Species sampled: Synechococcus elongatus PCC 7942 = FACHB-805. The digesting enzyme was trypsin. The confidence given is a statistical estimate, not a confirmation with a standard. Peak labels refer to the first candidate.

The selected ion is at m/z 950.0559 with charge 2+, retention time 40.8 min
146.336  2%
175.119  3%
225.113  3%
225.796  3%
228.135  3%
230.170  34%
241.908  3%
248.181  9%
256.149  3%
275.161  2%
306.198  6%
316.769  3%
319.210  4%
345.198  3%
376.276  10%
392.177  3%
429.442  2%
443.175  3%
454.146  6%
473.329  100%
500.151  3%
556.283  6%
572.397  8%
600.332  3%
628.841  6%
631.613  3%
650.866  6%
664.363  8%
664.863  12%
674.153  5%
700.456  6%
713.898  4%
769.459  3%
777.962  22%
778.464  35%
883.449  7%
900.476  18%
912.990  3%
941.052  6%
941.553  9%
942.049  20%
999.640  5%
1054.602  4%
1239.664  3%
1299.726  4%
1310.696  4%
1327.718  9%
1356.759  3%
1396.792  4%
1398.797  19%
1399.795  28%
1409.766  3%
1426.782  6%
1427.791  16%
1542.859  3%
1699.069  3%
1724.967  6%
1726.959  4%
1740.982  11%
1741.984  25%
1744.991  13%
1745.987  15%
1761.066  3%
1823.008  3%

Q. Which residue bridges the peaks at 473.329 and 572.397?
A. For a gap of 99.068, the match is valine (V), with residue mass 99.068.

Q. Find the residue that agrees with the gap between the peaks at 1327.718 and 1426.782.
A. Gap of 99.064 observed, consistent with residue mass 99.068 for valine (V).

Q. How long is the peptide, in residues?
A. The peptide has 14 residues.

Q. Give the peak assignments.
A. y1 = 376.276 | y2 = 473.329 | y3 = 572.397 | y5 = 700.456 | y8 = 999.640 | y13 2+ = 777.962 | b1 = 345.198 | b6 = 900.476 | b9 2+ = 600.332 | b10 2+ = 628.841 | b11 = 1327.718 | b11 2+ = 664.363 | b12 = 1426.782 | b12 2+ = 713.898 | b6-NH3 = 883.449 | b10-NH3 = 1239.664 | b11-NH3 = 1310.696 | b12-NH3 = 1409.766 | a11 = 1299.726 | a12 = 1398.797 | p-H2O 2+ = 941.052 | int VGA = 228.135 | intact tag = 230.170 | b11 2+ M+1 = 664.863 | y13 2+ M+1 = 778.464 | p-H2O 2+ M+1 = 941.553 | p-H2O 2+ M+2 = 942.049 | a12 M+1 = 1399.795

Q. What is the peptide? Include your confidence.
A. [+229.1629]-DGQRVDTVVGAVPK[+229.1629]
Certainty: 99%

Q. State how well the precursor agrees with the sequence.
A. The error is -1.0 ppm relative to the theoretical m/z of 950.0568.

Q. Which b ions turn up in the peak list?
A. b1, b6, b9, b10, b11 and b12.

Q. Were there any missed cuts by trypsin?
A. Total missed: 1 (after R4).

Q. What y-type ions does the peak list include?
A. y1, y2, y3, y5, y8 and y13.